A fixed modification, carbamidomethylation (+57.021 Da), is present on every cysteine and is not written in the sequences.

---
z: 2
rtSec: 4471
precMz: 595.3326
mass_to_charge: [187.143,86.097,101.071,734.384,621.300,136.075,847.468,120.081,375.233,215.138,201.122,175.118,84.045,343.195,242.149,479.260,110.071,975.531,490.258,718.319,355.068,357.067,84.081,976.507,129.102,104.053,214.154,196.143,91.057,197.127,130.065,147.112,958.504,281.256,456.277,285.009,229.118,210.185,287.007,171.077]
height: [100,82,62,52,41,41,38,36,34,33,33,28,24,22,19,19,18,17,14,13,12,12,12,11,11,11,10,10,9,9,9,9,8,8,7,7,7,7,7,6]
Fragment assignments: 175.118 = y1 +R | 375.233 = y3 +SL | 490.258 = y4 +D | 621.300 = y5 +M | 734.384 = y6 +I | 847.468 = y7 +L | 975.531 = y8 +Q | 215.138 = b2 +TL | 343.195 = b3 +Q | 456.277 = b4 +L | 958.504 = y8-17 | 479.260 = y8-18^2 | 197.127 = b2-18 | 187.143 = a2 | 201.122 = internal SL | 214.154 = internal LQ-28 | 242.149 = internal LQ | 84.045 = imm. Q-17 | 86.097 = imm. L/I | 101.071 = imm. Q | 104.053 = imm. M
ID: TLQLIMDSLR (0.99)
PTMs: none
Chemical formula: C51H92N14O16S
Calculated mass: 1188.6536 Da
Precursor error: -2.5 ppm
Backbone bonds with an ion: 7 of 9
From protein: Glycosyl hydrolase (Glycogen debranching enzyme) (glgX, A0A0K2GDC9)
Observed mass: 1188.651 Da

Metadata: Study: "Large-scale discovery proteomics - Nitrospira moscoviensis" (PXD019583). The sample analysed here came from Nitrospira moscoviensis. Experimental condition: run type: fraction series; strain: M-1; genome: NZ_CP011801.1; material: cells; medium: NOB mineral salts medium with nitrite; setting: membrane bioreactor, steady state; extract: soluble protein fraction, high pH reversed-phase fractionated; fraction: high pH fraction 8. enzyme=trypsin. Recorded on Q Exactive.